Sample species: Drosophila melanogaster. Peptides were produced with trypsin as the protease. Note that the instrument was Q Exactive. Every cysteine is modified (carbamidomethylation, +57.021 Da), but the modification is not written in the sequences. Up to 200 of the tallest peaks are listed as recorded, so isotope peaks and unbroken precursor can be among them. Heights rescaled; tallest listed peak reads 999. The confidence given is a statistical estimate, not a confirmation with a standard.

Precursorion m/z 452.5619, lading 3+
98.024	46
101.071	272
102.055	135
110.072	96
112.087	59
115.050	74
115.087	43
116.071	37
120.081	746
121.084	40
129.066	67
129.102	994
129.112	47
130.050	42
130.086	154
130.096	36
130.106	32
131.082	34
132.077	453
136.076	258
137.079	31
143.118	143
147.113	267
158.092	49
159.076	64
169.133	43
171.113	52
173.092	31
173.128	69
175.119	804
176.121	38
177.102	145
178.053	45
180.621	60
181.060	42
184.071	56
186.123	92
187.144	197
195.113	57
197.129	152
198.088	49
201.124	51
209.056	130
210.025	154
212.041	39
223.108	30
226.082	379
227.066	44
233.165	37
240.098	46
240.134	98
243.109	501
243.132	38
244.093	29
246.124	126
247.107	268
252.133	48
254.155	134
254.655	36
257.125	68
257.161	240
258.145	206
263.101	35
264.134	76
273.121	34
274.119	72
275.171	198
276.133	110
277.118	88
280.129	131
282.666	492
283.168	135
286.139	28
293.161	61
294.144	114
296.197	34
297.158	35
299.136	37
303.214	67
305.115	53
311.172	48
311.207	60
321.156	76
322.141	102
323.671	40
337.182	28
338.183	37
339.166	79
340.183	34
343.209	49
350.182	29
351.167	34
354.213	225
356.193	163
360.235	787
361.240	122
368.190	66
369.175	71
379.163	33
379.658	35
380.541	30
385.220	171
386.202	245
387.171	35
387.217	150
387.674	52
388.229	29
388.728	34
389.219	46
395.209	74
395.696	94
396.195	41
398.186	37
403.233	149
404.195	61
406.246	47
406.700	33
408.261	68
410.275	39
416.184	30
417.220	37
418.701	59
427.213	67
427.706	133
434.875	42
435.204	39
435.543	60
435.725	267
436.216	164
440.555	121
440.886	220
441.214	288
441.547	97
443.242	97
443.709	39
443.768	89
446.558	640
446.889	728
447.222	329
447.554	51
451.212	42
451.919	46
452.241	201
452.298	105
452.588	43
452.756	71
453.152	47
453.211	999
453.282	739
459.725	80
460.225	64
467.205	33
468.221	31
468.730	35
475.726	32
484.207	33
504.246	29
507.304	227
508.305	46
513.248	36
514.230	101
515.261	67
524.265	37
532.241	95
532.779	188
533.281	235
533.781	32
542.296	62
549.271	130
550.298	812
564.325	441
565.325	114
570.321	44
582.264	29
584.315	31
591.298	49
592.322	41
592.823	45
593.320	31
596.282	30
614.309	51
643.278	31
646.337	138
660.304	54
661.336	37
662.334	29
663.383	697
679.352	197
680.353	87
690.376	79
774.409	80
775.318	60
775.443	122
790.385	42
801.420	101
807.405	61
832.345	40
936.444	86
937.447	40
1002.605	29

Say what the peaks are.
y1 +R	175.119
y2 +K	303.214
y3 +G	360.235
y3 2+	180.621
y4 +F	507.304
y4 2+	254.155
y5 +G	564.325
y5 2+	282.666
y6 +D	679.352
y6 2+	340.183
y7 +Q	807.405
y8 +E	936.444
y8 2+	468.730
y9 2+ +K	532.779
y10 2+ +Y	614.309
b4	549.271
b5 2+ +Q	339.166
y1-NH3	158.092
y3-NH3	343.209
y6-H2O	661.336
y7-NH3	790.385
y7-NH3 2+	395.696
y8-H2O 2+	459.725
y9-NH3 2+	524.265
b2-H2O	274.119
b4-NH3	532.241
b5-NH3	660.304
b6-NH3	775.318
b6-H2O 2+	387.674
b7-NH3	832.345
b7-H2O 2+	416.184
a1	101.071
a2	264.134
precursor-H2O 3+	446.558
precursor-NH3 3+	446.889
internal-KEQ-H2O	368.190
internal-KEQ	386.202
imm. E	102.055
imm. R-NH3	112.087
imm. F	120.081
imm. R	129.112
imm. Y	136.076
imm. F iso1	121.084
imm. Y iso1	137.079
y1 iso1	176.121
y4 2+ iso1	254.655
y5 2+ iso1	283.168
y3 iso1	361.240
y7-NH3 2+ iso1	396.195
precursor-NH3 3+ iso1	447.222
precursor-NH3 3+ iso2	447.554
y8-H2O 2+ iso1	460.225
y4 iso1	508.305
y9 2+ iso1	533.281
y9 2+ iso2	533.781
y5 iso1	565.325
y6-H2O iso1	662.334
y6 iso1	680.353
y8 iso1	937.447

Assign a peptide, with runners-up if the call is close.
QYKEQDGFGKR, 0.99
Probably mixed in: NQLFQQK (2+), giving y1 147.113, b2 243.109, y2 275.171, b3 356.193, y3 403.233, y4 550.298, y5 663.383